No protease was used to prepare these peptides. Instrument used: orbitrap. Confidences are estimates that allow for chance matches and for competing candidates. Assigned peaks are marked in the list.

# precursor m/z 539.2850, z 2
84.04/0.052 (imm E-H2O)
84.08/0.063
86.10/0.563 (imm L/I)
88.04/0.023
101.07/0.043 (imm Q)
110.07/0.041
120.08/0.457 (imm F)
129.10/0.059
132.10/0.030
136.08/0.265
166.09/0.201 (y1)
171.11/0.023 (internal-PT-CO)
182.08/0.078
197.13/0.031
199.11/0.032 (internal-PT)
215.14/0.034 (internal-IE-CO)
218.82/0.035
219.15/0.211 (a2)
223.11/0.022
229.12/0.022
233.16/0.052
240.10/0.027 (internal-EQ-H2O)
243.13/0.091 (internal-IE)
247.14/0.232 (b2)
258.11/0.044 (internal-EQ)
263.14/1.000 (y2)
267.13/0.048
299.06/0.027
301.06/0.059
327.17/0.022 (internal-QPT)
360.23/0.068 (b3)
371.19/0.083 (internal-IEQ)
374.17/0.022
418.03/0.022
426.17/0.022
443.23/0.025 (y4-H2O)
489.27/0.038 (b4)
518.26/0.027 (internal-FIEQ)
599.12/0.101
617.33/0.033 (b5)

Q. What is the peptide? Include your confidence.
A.
1. VFIEQPTPF (99%)

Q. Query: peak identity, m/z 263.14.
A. The m/z 263.14 peak is y2, meaning the last 2 residues (PF), charge 1+.

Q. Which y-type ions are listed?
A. y1 and y2.

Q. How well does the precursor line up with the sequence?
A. Calculation gives m/z 539.2844, hence an error of +1.1 ppm.

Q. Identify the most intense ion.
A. It is y2 at m/z 263.14: the last 2 residues (PF), charge 1+.